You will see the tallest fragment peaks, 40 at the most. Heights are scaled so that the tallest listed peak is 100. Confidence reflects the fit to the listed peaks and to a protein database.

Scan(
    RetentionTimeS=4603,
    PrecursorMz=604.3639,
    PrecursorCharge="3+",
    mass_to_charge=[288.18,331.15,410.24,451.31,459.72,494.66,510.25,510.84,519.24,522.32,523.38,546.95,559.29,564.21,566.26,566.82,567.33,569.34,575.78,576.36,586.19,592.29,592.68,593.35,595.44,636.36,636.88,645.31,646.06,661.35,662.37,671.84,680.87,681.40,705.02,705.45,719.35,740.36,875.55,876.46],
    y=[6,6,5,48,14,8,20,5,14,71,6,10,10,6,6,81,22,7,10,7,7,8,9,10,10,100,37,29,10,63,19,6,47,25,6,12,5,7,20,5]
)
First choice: (+304.21)-LLGGTELETAAK(+304.21) - 90%
Modifications: a TMTpro tag on the N-terminus and a TMTpro tag on K12; Precursor error: +0.1 ppm; Matched intensity: 48%; Bond coverage: 6 of 11; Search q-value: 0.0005; Protein match: Phosphoenolpyruvate carboxylase (ppc, A0A291Q9V6); Residues: 66-77
Peak assignments: 636.36 b10-18^2, 522.32 y2, 451.31 y1, 680.87 b11^2, 645.31 b4 or b10^2, 875.55 b6, 459.72 y6-18^2, 559.29 b8^2, 593.35 y3, 494.66 b7^2, 576.36 y3-17, 671.84 b11-18^2, 523.38 y2 isotope, 876.46 b6 isotope

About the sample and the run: The sample derives from Streptomyces formicae. Enzyme: trypsin. Spectra were recorded on Orbitrap Eclipse using CID fragmentation. The fragment scans are low resolution (about ±0.5 m/z).